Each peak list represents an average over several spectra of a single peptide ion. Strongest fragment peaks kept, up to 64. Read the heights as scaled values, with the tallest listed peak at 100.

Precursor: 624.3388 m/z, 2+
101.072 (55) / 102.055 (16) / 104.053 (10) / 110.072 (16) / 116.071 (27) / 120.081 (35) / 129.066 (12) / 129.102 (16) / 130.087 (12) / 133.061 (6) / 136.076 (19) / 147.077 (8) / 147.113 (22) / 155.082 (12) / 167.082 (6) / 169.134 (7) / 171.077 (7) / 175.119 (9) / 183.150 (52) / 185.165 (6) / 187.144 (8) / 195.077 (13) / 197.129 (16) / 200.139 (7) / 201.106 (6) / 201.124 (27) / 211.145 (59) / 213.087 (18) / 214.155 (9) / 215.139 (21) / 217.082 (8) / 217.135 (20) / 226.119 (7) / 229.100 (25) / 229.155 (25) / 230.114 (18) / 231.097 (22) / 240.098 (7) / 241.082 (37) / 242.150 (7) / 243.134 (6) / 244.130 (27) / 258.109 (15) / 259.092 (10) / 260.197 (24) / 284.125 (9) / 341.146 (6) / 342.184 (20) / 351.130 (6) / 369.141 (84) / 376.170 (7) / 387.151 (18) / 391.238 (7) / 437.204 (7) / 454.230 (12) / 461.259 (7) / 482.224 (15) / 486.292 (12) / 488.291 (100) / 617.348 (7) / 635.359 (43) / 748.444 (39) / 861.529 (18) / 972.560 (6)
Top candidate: EEQILFPMIK 0.99
Modifications: none | Cleavages seen: 8 of 9
What each peak is:
147.113 y1
260.197 y2
391.238 y3
488.291 y4
635.359 y5
748.444 y6
861.529 y7
259.092 b2
387.151 b3
129.102 y1-H2O
130.087 y1-NH3
972.560 y8-NH3
241.082 b2-H2O
369.141 b3-H2O
482.224 b4-H2O
102.055 a1
231.097 a2
201.106 PM-CO internal
214.155 QI-CO internal
229.100 PM internal
230.114 EQ-CO internal
240.098 EQ-H2O internal
242.150 QI internal
258.109 EQ internal
342.184 PMI internal
376.170 FPM internal
101.072 imm(Q)
104.053 imm(M)
120.081 imm(F)

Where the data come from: The sample is from Escherichia coli. Fragmentation mode: HCD.